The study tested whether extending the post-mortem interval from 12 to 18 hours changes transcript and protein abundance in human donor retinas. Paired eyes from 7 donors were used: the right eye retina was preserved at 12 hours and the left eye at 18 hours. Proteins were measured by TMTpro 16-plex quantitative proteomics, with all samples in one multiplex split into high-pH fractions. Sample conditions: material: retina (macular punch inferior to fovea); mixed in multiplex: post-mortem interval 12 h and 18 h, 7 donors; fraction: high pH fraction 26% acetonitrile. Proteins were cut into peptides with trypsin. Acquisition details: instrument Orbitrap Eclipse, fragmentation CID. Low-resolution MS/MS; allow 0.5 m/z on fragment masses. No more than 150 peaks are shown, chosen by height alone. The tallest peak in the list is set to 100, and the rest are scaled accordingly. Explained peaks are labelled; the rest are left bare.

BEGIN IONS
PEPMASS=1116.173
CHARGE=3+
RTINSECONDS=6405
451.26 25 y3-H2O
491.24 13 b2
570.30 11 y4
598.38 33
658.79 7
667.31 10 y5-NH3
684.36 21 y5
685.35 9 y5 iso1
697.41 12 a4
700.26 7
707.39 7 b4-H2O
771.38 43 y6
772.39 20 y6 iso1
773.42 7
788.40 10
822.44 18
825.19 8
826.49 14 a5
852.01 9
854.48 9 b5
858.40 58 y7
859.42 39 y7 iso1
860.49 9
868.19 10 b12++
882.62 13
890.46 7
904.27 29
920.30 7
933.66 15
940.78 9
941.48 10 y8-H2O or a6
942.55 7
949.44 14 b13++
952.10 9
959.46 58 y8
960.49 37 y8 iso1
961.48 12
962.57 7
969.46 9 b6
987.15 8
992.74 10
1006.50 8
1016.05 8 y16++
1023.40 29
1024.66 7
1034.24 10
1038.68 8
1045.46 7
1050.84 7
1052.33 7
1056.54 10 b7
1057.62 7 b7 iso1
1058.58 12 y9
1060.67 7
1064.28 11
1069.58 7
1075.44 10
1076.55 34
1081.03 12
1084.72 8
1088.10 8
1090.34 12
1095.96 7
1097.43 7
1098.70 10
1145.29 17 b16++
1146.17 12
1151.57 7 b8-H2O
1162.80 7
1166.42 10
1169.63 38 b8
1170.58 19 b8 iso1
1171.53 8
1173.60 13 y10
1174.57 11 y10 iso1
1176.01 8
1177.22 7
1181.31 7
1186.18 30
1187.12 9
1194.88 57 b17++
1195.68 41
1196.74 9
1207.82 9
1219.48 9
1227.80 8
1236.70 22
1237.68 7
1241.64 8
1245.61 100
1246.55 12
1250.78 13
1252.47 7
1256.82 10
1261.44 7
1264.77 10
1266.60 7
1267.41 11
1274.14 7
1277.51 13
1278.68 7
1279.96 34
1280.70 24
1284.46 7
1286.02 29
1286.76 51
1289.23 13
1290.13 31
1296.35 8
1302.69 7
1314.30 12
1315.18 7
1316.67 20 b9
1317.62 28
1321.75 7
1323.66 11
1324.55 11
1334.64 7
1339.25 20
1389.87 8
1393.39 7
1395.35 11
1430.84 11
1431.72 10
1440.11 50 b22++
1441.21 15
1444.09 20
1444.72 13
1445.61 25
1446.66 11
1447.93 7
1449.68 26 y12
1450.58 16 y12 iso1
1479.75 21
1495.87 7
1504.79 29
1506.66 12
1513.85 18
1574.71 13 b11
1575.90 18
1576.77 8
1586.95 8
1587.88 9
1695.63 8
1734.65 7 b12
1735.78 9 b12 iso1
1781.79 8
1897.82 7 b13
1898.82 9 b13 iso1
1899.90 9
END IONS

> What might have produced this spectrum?
(tmtpro)-SVSFEDSLFEEC(cam)YFEDVTSSNTFFR, probability 99%